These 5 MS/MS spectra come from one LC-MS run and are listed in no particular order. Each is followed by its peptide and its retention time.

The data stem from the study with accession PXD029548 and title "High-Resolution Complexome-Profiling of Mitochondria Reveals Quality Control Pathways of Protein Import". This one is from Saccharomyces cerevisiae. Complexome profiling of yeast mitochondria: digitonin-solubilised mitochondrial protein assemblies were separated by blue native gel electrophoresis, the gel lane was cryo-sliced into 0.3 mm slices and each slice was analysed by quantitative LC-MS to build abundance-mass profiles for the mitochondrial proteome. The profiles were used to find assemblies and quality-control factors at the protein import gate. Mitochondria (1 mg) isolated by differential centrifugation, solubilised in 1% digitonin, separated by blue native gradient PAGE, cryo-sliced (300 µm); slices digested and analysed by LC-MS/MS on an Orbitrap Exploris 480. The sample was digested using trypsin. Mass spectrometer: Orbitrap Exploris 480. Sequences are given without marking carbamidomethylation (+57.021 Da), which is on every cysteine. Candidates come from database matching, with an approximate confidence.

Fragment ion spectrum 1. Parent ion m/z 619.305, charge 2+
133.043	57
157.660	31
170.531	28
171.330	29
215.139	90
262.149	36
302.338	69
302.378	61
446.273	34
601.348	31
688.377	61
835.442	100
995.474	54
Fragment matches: 262.149 y(2), 446.273 y(4), 688.377 y(6), 835.442 y(7), 995.474 y(8), 215.139 a(2), 133.043 imm C(cam)
Putative IDs:
  EICFNQALSR (almost certain)
Recorded at 69.5 min

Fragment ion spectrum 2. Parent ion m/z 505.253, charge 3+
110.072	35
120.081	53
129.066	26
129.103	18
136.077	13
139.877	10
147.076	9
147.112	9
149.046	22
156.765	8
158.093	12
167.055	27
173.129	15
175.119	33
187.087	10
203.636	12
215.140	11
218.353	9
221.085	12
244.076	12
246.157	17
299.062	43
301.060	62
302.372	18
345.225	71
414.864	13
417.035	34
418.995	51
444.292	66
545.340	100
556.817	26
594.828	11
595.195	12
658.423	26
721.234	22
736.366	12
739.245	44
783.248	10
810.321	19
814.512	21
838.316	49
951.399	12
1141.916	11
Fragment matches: 175.119 y(1), 246.157 y(2), 345.225 y(3), 444.292 y(4), 545.340 y(5), 658.423 y(6), 814.512 y(8), 158.093 y(1)-NH3, 595.195 b(5)-H2O, 739.245 b(7)-H2O, 838.316 b(8)-H2O, 951.399 b(9)-H2O, 215.140 internal-LT, 110.072 imm H
Putative IDs:
  ECGEHSGVLTVVAR (almost certain)
Recorded at 54.8 min

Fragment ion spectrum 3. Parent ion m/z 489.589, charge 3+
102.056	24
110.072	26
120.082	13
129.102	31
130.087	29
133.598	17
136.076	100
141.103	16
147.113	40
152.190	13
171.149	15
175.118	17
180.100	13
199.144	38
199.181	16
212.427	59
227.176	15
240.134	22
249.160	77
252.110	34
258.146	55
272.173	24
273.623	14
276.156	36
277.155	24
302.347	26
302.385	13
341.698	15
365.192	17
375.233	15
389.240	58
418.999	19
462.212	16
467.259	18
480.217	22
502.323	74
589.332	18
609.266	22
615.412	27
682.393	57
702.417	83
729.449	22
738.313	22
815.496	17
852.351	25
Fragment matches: 147.113 y(1), 276.156 y(2), 389.240 y(3), 502.323 y(4), 615.412 y(5), 729.449 y(6), 252.110 b(3), 365.192 b(4), 480.217 b(5), 609.266 b(6), 738.313 b(7), 852.351 b(8), 129.102 y(1)-H2O, 130.087 y(1)-NH3, 258.146 y(2)-H2O, 462.212 b(5)-H2O, 102.056 imm E, 110.072 imm H
Putative IDs:
  GGHIDEENILLEK (almost certain)
Recorded at 65.6 min

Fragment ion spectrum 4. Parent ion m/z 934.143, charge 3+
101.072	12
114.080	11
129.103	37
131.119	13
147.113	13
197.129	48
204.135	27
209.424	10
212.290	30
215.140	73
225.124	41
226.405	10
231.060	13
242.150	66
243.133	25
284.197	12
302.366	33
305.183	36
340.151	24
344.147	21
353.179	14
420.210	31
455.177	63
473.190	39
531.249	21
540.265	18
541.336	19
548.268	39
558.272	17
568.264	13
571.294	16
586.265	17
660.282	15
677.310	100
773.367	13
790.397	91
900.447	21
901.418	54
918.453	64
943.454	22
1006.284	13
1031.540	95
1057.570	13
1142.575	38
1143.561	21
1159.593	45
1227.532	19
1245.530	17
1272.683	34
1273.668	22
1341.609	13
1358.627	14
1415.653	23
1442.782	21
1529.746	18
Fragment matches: 147.113 y(1), 204.135 y(2), 305.183 y(3), 420.210 y(4), 548.268 y(5), 677.310 y(6), 790.397 y(7), 918.453 y(8), 1031.540 y(9), 1159.593 y(10), 1272.683 y(11), 1442.782 y(13), 243.133 b(2), 473.190 b(4), 586.265 b(5), 1245.530 b(11), 1358.627 b(12), 1415.653 b(13), 129.103 y(1)-H2O, 531.249 y(5)-NH3, 660.282 y(6)-NH3, 773.367 y(7)-NH3, 900.447 y(8)-H2O, 901.418 y(8)-NH3, 1142.575 y(10)-NH3, 571.294 y(10)-H2O 2+, 225.124 b(2)-H2O, 340.151 b(3)-H2O, 455.177 b(4)-H2O, 568.264 b(5)-H2O, 1227.532 b(11)-H2O, 1341.609 b(12)-NH3, 215.140 a(2), 231.060 internal-DD, 242.150 internal-LQ, 284.197 internal-IGI, 344.147 internal-LDD, 101.072 imm Q
Putative IDs:
  ELDDIDESAKEIGILQLQIEQDTGK (almost certain)
Recorded at 105.9 min

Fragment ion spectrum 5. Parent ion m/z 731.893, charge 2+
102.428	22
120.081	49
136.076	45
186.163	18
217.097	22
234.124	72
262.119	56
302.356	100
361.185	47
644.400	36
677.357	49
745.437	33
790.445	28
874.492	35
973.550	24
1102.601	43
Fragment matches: 644.400 y(6), 745.437 y(7), 874.492 y(8), 973.550 y(9), 1102.601 y(10), 262.119 b(2), 361.185 b(3), 234.124 a(2), 120.081 imm F
Putative IDs:
  NFVEVETPILSSK (almost certain)
Recorded at 85.3 min